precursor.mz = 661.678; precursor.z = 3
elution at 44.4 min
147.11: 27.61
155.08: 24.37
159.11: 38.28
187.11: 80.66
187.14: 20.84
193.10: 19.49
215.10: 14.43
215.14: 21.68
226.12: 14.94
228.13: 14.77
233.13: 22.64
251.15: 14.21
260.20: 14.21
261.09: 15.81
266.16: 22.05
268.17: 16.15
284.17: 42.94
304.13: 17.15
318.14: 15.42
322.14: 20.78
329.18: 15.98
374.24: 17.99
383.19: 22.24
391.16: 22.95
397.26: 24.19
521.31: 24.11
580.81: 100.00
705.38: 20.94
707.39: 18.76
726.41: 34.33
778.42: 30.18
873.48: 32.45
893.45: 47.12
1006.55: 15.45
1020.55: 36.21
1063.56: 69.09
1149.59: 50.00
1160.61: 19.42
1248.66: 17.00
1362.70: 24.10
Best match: VSGYTLNVEFFSEILHK - 99%
Formula: C93H139N21O27
Intensity explained: 44%
Backbone bonds with an ion: 10 of 16
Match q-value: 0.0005
From protein: BREX system Lon protease-like BrxL N-terminal domain-containing protein (COPRO5265_1559, B5Y6D7)
Protein positions: 369-385
Organism: Coprothermobacter proteolyticus
Precursor neutral mass: 1982.012 Da
Residues the ladder does not order: V1-S2, G3-L6, S12-I14
Peak identities: [(147.11, "y1+"), (159.11, "a2+"), (187.11, "b2+"), (226.12, "b3-H2O+"), (266.16, "y2-H2O+"), (284.17, "y2+"), (304.13, "internal GYT-H2O"), (322.14, "internal GYT"), (329.18, "internal TLN"), (397.26, "y3+"), (726.41, "y6+"), (873.48, "y7+"), (1020.55, "y8+"), (1149.59, "y9+"), (1248.66, "y10+"), (1362.70, "y11+")]
Likely interfering peptide: YPGLDAWFNLK (2+, m/z 662.34): y2+ 260.20, b3+ 318.14, y3+ 374.24, y4+ 521.31, y5+ 707.39, y6+ 778.42, y7+ 893.45, y9+ 1063.56, y10+ 1160.61

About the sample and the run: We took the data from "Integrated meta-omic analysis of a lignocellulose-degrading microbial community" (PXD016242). The sample: organism: SEM1b microbial consortium (Ruminiclostridium thermocellum, Coprothermobacter proteolyticus, Methanothermobacter thermautotrophicus and others); material: cells from culture; medium: spruce cellulose medium; time: 18 h. Peptides were produced with trypsin as the protease. These are HCD spectra acquired on Q Exactive.